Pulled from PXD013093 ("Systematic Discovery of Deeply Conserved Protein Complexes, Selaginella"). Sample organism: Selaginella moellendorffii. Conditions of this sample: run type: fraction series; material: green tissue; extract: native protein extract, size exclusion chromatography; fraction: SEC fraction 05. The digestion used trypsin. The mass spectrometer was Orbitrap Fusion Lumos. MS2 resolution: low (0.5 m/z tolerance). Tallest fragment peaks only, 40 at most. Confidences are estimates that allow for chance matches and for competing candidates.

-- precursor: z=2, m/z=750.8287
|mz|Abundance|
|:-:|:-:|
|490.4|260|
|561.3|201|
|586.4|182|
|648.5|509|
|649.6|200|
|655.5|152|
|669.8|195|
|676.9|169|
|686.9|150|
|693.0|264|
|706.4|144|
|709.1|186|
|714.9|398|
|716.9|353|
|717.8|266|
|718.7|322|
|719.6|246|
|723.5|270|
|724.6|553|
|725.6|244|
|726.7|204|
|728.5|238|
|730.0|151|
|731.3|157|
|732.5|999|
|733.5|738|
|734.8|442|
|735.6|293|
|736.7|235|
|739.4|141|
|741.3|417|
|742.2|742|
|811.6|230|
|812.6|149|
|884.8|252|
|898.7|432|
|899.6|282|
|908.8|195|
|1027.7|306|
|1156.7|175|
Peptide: ESQEESYSASIDR (confidence 99%)
Elemental formula: C60H93N17O28
Precursor mass error: +3.5 ppm
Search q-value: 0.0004
Marked peaks:
  490.4 y4
  561.3 y5 +A
  648.5 y6 +S
  811.6 y7 +Y
  898.7 y8 +S
  1027.7 y9 +E
  1156.7 y10 +E
  586.4 b5-NH3
  742.2 precursor-H2O++
  649.6 y6 iso1
  812.6 y7 iso1
  899.6 y8 iso1